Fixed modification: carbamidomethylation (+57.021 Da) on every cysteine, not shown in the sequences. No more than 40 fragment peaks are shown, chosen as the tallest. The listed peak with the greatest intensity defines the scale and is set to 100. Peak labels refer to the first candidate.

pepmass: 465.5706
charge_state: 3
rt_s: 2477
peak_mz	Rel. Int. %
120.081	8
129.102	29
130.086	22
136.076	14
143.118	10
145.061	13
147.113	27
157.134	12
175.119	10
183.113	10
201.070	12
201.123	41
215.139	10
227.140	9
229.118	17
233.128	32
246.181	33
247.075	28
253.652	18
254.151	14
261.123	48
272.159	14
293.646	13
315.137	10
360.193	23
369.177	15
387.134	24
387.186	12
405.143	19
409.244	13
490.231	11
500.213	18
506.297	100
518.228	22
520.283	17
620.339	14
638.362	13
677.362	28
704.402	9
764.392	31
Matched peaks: {"147.113": "y1", "246.181": "y2", "409.244": "y3", "506.297": "y4", "253.652": "y4^2", "620.339": "y5", "677.362": "y6", "764.392": "y7", "247.075": "b2", "518.228": "b5", "129.102": "y1-H2O", "130.086": "y1-NH3", "500.213": "b5-H2O", "490.231": "a5", "145.061": "int SG", "183.113": "int LS-H2O", "201.123": "int LS", "215.139": "int IT", "229.118": "int DI", "233.128": "int PY-CO", "254.151": "int ITG-H2O", "261.123": "int PY", "272.159": "int ITG", "360.193": "int PYV", "387.186": "int DITG", "136.076": "immonium Y"}
Peptide: MDITGLSGNPYVK (0.99)
Modifications: none; Cleavages seen: 9 of 12; Taxon: Homo sapiens; Observed mass: 1393.690 Da; Residues whose order the peaks leave open: M1-D2, I3-G5

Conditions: Sample origin: Homo sapiens. Protease for the digest: trypsin. Precursor fragmentation: HCD.